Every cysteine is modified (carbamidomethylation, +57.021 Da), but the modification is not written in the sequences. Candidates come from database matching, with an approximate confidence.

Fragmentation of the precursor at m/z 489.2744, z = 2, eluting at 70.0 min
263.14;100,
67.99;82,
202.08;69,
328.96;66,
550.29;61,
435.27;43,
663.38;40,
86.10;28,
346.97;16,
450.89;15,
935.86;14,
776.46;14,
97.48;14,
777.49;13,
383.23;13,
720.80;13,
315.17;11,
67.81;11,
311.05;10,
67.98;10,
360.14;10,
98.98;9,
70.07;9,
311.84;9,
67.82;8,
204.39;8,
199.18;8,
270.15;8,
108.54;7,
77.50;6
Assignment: SNLIDFLR
Chance of being right: 98%
Elemental formula: C44H72N12O13
Calculated monoisotopic mass: 976.5342 Da
Precursor mass error: +0.1 ppm
Explained intensity: 37%
Cleavages seen: 4 of 7
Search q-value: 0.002
Protein: TFIIF beta subunit HTH domain-containing protein (GSPATT00008734001, A0CNC5)
Location: 157-164
Species: Paramecium tetraurelia
Marked peaks:
y3 435.27
y4 550.29
y5 663.38
y6 776.46
b2 202.08
b3 315.17
immonium L/I 86.10

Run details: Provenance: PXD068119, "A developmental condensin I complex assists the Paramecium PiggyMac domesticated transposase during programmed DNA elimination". Species sampled: Paramecium tetraurelia. The enzyme used for digestion was trypsin. Instrument | timsTOF Pro 2.